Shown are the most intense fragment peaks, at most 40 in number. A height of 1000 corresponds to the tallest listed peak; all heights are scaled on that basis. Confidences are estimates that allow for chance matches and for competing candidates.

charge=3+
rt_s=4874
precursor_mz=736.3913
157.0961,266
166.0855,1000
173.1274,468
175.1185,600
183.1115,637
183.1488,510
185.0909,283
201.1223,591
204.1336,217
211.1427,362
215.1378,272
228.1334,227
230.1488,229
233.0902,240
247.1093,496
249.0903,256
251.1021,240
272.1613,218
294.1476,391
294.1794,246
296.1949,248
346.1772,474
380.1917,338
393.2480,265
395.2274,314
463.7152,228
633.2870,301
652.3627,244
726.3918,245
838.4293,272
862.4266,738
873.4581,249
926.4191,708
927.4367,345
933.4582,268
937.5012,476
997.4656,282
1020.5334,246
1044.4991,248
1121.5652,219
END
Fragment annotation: 294.1476 y2 +M[Oxidation]K, 926.4191 y8, 463.7152 y8 2+, 997.4656 y9 +A, 201.1223 b2 +VT, 230.1488 y2-CH4SO, 862.4266 y8-CH4SO, 933.4582 y9-CH4SO, 183.1115 b2-H2O, 296.1949 b3-H2O, 393.2480 b4-H2O, 173.1274 a2, 633.2870 internal PSYGLD
Candidate sequences:
  VTLPLTVTGTVQAPSYGLDM[Oxidation]K [tentative]
Neutral mass: 2206.152 Da

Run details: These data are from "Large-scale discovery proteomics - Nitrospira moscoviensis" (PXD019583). Species sampled: Nitrospira moscoviensis. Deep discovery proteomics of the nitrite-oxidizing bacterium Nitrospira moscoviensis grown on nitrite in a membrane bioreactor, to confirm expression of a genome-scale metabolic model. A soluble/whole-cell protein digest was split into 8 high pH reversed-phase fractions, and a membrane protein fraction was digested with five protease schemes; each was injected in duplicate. Experimental condition: run type: fraction series; strain: M-1; genome: NZ_CP011801.1; material: cells; medium: NOB mineral salts medium with nitrite; setting: membrane bioreactor, steady state; extract: soluble protein fraction, high pH reversed-phase fractionated; fraction: high pH fraction 6. The digesting enzyme was trypsin. Spectrometer: Q Exactive.